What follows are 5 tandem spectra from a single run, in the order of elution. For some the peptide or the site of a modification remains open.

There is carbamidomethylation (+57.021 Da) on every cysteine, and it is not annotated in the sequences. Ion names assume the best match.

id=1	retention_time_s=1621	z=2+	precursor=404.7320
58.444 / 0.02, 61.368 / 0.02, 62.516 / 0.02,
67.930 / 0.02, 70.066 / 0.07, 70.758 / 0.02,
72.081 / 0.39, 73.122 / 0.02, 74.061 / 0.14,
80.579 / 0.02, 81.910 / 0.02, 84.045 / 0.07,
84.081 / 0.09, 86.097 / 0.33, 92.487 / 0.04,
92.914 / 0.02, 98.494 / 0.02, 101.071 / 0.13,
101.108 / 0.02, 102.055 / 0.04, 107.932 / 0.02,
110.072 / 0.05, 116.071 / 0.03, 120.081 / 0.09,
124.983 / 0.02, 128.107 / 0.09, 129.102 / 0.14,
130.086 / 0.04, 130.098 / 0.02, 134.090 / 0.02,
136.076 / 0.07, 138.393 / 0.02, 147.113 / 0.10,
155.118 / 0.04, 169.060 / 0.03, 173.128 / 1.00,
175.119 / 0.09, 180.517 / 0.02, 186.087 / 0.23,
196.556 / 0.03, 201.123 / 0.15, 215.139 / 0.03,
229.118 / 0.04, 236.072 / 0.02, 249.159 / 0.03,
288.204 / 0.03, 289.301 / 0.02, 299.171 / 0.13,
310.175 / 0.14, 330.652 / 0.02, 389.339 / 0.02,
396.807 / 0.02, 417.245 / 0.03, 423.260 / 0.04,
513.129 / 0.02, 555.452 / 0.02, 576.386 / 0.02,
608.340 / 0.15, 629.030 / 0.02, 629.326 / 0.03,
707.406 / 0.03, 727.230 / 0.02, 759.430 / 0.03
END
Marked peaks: 147.113 is y1, 310.175 is y2, 423.260 is y3, 608.340 is y5, 707.406 is y6, 201.123 is b2, 129.102 is y1-18, 130.086 is y1-17, 74.061 is a1, 173.128 is a2, 186.087 is int(GQ), 299.171 is int(GQL), 72.081 is imm(V), 84.045 is imm(Q-17), 84.081 is imm(K-17), 86.097 is imm(L/I), 101.071 is imm(Q), 101.108 is imm(K), 136.076 is imm(Y)
Peptide: TVGQLYK
Confidence: 75%

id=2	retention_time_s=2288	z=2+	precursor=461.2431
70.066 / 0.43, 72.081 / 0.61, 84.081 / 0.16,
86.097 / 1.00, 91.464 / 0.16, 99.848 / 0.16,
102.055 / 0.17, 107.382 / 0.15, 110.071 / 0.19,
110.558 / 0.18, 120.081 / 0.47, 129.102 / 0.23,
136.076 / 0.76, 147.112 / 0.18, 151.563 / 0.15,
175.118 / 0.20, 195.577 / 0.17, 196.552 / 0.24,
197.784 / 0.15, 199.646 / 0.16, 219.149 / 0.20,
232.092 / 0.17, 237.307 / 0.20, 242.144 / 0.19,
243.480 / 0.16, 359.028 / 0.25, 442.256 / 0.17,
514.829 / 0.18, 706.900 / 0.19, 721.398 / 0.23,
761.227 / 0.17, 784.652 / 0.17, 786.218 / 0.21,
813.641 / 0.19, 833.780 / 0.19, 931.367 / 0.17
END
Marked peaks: none
Peptide: unidentified

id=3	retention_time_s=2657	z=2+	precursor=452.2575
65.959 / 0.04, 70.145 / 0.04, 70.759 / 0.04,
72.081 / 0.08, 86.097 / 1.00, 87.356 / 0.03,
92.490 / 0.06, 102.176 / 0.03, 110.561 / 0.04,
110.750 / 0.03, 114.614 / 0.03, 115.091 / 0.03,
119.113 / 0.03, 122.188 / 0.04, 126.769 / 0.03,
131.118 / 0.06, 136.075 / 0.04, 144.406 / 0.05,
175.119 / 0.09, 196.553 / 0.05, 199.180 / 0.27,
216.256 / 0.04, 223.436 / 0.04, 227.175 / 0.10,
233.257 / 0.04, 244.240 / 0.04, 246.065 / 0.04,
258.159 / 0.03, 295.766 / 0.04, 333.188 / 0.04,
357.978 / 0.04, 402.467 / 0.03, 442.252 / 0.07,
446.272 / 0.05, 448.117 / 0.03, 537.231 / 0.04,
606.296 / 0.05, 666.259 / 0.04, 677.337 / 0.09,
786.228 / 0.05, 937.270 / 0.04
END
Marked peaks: 175.119 is y1, 333.188 is y3, 446.272 is y4, 606.296 is y5, 677.337 is y6, 227.175 is b2, 199.180 is a2, 86.097 is imm(L/I)
Peptide: LLACIASR
Confidence: 80%

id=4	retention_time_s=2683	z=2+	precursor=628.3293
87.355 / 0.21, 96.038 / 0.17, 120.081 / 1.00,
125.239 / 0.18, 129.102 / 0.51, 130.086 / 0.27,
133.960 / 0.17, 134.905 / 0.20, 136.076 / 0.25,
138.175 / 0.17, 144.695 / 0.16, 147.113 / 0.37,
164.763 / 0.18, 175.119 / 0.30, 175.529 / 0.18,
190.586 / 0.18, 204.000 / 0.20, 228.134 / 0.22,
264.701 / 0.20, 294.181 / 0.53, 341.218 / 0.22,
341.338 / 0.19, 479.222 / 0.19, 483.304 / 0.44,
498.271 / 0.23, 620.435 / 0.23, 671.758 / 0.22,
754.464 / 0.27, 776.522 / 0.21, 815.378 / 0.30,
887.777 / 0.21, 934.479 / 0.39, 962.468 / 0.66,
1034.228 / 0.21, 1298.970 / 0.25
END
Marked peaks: none
Peptide: none found

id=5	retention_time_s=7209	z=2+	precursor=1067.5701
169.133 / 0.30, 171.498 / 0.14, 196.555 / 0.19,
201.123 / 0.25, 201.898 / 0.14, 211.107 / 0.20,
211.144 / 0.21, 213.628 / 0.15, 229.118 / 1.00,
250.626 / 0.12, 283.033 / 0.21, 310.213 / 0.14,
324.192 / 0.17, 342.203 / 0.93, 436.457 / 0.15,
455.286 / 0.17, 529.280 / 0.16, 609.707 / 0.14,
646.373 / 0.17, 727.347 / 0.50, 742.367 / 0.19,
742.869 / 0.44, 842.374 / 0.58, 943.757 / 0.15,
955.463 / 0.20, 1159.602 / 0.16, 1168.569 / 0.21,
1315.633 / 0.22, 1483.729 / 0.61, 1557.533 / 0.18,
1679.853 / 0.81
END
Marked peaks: none
Peptide: unassigned

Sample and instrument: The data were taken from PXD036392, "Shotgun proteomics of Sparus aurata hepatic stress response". Sample: Sparus aurata. Label-free shotgun proteomics of gilthead seabream liver to characterise the hepatic stress response. Three separate trials (overcrowding, repeated net handling with air exposure, and hypoxia) each compared a control group with a challenged group in triplicate tanks, with two fish sampled per tank. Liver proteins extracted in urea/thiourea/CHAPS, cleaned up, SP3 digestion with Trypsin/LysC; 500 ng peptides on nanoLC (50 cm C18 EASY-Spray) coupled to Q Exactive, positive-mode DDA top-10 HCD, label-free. Conditions of this sample: material: liver; trial: net handling; time: 45 days. Proteolytic enzyme: trypsin. Measured on Q Exactive.